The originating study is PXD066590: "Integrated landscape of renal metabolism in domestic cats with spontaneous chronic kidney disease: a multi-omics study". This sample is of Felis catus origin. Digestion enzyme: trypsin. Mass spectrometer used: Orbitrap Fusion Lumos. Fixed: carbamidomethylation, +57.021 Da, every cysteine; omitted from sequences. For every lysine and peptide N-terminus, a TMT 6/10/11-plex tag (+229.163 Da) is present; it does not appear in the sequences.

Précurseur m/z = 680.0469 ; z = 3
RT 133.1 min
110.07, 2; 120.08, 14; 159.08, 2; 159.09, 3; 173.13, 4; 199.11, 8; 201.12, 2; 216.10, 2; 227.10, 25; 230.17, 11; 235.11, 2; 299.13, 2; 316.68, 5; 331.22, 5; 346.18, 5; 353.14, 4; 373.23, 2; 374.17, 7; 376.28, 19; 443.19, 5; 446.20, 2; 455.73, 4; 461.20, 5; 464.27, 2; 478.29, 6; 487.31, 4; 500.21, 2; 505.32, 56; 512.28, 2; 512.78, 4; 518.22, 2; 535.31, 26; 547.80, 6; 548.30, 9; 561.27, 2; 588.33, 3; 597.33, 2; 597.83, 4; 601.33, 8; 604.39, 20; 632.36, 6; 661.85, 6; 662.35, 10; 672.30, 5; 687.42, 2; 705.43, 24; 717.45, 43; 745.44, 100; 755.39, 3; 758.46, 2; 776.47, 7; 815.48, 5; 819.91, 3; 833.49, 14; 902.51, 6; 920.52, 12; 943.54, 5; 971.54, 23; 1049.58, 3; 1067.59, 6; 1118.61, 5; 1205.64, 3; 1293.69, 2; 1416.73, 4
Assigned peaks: 120.08 immonium F; 173.13 internal-TV-CO; 199.11 internal-PE-CO; 201.12 internal-TV; 216.10 internal-SGA; 227.10 internal-PE; 230.17 whole tag; 235.11 internal-FS; 331.22 b1+; 374.17 internal-PEF; 376.28 y1+; 461.20 internal-PEFS; 478.29 b2+; 487.31 y2-H2O+; 505.32 y2+; 518.22 internal-PEFSG; 535.31 b3+; 604.39 y3+; 632.36 b4+; 687.42 y4-H2O+; 705.43 y4+; 717.45 a5+; 745.44 b5+; 758.46 y5-H2O+; 776.47 y5+; 815.48 y6-H2O+; 833.49 y6+; 902.51 y7-H2O+; 920.52 y7+; 943.54 a7+; 971.54 b7+; 1049.58 y8-H2O+; 1067.59 y8+; 1118.61 b8+; 1205.64 b9+; 1293.69 y10+; 1416.73 b12-H2O+
Peptide: TFGPIPEFSGATVEK
Probability: 99%
Close rivals: none
Elemental formula: C89[13C]8H150N18[15N]2O27 | Calculated mass: 2037.1188 Da | Error: +0.0 ppm | Backbone bonds with an ion: 13 of 14 | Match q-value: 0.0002 | Order taken from the database: P6-E7